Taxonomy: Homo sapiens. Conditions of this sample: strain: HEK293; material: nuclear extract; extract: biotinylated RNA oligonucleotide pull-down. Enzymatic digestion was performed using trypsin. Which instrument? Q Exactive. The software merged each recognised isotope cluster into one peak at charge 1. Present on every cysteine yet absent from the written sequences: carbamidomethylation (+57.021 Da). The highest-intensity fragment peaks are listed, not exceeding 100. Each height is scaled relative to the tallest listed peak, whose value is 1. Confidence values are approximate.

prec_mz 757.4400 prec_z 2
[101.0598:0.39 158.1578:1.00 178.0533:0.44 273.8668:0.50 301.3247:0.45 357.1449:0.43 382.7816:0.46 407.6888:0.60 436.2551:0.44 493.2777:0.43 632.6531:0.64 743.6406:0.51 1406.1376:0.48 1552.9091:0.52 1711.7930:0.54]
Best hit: QLPPVIKNMAFQK (40%)
Measured neutral mass: 1512.865 Da
Fragment matches:
493.28: y4
436.26: b4